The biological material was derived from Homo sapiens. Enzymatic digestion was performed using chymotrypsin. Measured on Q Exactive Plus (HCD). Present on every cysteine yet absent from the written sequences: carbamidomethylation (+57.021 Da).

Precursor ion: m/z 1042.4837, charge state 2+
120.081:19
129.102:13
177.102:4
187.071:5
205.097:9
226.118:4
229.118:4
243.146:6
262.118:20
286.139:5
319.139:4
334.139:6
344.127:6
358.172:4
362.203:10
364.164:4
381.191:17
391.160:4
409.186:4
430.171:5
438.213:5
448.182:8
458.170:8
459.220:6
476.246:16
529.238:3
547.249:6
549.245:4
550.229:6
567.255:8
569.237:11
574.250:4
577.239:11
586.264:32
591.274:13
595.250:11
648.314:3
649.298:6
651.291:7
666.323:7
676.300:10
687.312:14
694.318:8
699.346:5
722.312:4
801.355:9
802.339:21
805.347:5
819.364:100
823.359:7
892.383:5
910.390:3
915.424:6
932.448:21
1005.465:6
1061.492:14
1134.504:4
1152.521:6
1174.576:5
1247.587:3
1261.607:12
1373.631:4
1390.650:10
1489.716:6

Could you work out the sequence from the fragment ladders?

Precursor at m/z 1042.4837 and 2+, hence neutral mass 2082.953 Da.

In the y series, reading runs from the C-terminus and begins at water plus a proton (19.018):
y ion 362.203: +343.185 = a stretch that the mass alone does not identify
y ion 476.246: +114.043 = N
y ion 591.274: +115.028 = D
y ion 722.312: +131.038 = M
y ion 819.364: +97.052 = P
y ion 932.448: +113.084 = L/I
y ion 1061.492: +129.044 = E
y ion 1174.576: +113.084 = L/I
y ion 1261.607: +87.031 = S
y ion 1390.650: +129.043 = E
y ion 1489.716: +99.066 = V
Spacing between the final y ion and MH+: 594.24 = a stretch that the mass alone does not identify

The b ions, taken from the N-terminus, build up from a proton (1.007):
b2 205.097: +204.090 = a gap that could be F + G
b3 262.118: +57.021 = G
b4 409.186: +147.068 = F
b ion 595.250: +186.064 = a gap that could be W, or A + D, or E + G
b ion 694.318: +99.068 = V
b ion 823.359: +129.041 = E
b ion 910.390: +87.031 = S
b ion 1152.521: +242.131 = a gap that could be E + L/I, or K + N

Partial sequence: {204.090}GF{186.064}VESLELPMDN{343.185}. Any L could be I.

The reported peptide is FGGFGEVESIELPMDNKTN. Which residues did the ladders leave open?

FG weighs 204.090, for the gap of 204.090.
GE weighs 186.064, for the gap of 186.064.
KTN weighs 343.186, for the gap of 343.185.
The whole peptide comes to 2082.957 Da, against 2082.953 measured.

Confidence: very strong
Matched peaks: 362.203 y3 | 476.246 y4 | 591.274 y5 | 722.312 y6 | 819.364 y7 | 932.448 y8 | 1061.492 y9 | 1174.576 y10 | 1261.607 y11 | 1390.650 y12 | 1489.716 y13 | 205.097 b2 | 262.118 b3 | 409.186 b4 | 595.250 b6 | 694.318 b7 | 823.359 b8 | 910.390 b9 | 1152.521 b11 | 459.220 y4-NH3 | 574.250 y5-NH3 | 801.355 y7-H2O | 802.339 y7-NH3 | 915.424 y8-NH3 | 1373.631 y12-NH3 | 687.312 y12-NH3 2+ | 577.239 b6-H2O | 805.347 b8-H2O | 892.383 b9-H2O | 1005.465 b10-H2O | 1134.504 b11-H2O | 1247.587 b12-H2O | 177.102 a2 | 381.191 a4 | 567.255 a6 | 666.323 a7 | 187.071 int(GE) | 229.118 int(EV) | 243.146 int(NK) | 286.139 int(GEV) | 319.139 int(GGFG) | 334.139 int(FGE) | 344.127 int(PMD) | 358.172 int(DNK) | 391.160 int(GFGE) | 458.170 int(PMDN) | 586.264 int(PMDNK) | 120.081 imm. F